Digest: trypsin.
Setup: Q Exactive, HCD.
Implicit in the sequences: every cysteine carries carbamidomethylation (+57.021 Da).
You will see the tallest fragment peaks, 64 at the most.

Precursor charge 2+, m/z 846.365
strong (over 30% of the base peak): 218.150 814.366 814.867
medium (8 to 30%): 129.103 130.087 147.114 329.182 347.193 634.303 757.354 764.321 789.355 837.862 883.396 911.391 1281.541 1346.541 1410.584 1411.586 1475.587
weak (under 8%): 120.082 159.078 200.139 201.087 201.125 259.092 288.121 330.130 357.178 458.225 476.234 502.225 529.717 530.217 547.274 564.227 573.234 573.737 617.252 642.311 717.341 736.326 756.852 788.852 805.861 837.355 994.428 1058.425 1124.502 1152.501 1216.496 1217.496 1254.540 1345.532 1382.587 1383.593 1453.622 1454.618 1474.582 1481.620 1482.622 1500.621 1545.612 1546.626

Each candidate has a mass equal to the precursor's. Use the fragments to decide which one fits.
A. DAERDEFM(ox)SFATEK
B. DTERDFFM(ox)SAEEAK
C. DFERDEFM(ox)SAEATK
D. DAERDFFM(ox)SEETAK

It's B: DTERDFFM(ox)SAEEAK. b and y ions matched: 3 for A, 18 for B, 3 for C and 5 for D.

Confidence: high, 99%
Ions assigned: 120.08 imm(F), 129.10 y1-H2O, 130.09 y1-NH3, 147.11 y1, 200.14 y2-H2O, 201.13 y2-NH3, 218.15 y2, 288.12 int(SAE), 329.18 y3-H2O, 330.13 int(AEE), 347.19 y3, 458.23 y4-H2O, 476.23 y4, 502.23 b4, 529.72 b8 2+, 530.22 b8 2+ iso1, 547.27 y5, 564.23 b9-H2O 2+, 573.23 b9 2+, 573.74 b9 2+ iso1, 617.25 b5, 634.30 y6, 717.34 y7-CH4SO, 736.33 a6, 756.85 y13-CH4SO 2+, 764.32 b6, 788.85 y13 2+, 789.36 y13 2+ iso1, 814.37 precursor-CH4SO 2+, 837.36 precursor-H2O 2+, 883.40 a7, 911.39 b7, 994.43 b8-CH4SO, 1058.43 b8, 1152.50 b10-CH4SO, 1216.50 b10, 1217.50 b10 iso1, 1281.54 b11-CH4SO, 1345.53 b11, 1410.58 b12-CH4SO, 1411.59 b12-CH4SO iso1, 1474.58 b12, 1475.59 b12 iso1, 1481.62 b13-CH4SO, 1482.62 b13-CH4SO iso1, 1545.61 b13, 1546.63 b13 iso1